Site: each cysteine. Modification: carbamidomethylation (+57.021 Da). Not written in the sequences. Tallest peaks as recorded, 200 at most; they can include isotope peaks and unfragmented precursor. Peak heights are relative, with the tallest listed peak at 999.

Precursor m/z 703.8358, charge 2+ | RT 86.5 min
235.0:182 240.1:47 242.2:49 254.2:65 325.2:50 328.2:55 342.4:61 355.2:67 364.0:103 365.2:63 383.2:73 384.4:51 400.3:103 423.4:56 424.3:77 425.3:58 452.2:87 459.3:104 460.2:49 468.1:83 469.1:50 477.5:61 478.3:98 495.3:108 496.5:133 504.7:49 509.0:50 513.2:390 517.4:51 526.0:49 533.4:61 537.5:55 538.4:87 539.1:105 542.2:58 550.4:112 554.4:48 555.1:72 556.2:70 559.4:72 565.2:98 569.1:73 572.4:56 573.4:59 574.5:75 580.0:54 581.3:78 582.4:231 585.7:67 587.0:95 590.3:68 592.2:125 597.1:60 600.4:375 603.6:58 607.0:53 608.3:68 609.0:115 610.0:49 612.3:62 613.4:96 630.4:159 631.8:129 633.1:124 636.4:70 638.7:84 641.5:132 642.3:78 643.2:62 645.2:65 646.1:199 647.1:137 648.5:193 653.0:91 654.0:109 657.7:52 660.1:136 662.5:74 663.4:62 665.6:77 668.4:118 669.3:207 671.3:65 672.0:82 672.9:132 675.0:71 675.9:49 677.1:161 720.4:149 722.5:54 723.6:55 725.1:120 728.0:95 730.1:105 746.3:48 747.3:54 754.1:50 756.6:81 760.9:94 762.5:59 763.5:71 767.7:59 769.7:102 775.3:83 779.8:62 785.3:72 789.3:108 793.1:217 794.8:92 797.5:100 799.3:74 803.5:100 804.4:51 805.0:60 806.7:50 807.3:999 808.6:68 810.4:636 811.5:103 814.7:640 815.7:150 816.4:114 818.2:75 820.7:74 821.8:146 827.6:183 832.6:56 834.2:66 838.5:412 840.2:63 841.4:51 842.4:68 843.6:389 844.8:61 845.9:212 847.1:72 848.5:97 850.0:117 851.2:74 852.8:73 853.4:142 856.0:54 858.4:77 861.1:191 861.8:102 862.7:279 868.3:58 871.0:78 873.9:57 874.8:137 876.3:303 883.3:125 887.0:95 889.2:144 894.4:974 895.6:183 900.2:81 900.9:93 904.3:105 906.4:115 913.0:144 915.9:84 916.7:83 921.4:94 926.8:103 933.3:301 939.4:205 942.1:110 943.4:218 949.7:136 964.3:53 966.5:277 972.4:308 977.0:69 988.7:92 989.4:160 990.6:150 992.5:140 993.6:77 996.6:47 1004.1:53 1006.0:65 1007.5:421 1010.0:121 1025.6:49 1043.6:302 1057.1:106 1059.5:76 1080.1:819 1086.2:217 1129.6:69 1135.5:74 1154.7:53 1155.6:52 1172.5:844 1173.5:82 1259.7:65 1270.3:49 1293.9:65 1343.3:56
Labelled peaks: y2 (235.0) | b3-H2O (254.2) | b4-NH3 (383.2) | b4 (400.3) | b5-H2O (495.3) | b5 (513.2) | b6-H2O (582.4) | y5 (592.2) | b6 (600.4) | y6 (720.4) | y7-H2O (789.3) | y7 (807.3) | y8 (894.4) | y8 13C (895.6) | y9 (1007.5) | b10-H2O (1025.6) | b10 (1043.6) | y10 (1135.5) | b11 (1172.5) | b11 13C (1173.5)
Putative peptide: GTLQLSSQDLESE - very high
Mods: none
Elemental formula: C57H95N15O26
Monoisotopic mass: 1405.6573 Da
Precursor error: -0.2 ppm
Intensity explained: 23%
Protein match: Uncharacterized protein C553.06 (SPCC553.06, O74943)
Residues: 26-38
Precursor neutral mass: 1405.657 Da
Order not shown by the fragments: G1-L3, D9-L10, S12-E13

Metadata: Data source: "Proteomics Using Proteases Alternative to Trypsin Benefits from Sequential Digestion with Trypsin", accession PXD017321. The sample is from Schizosaccharomyces pombe OY26. Note that the data were acquired on LTQ Orbitrap Elite with CID fragmentation. Fragment tolerance: 0.5 m/z.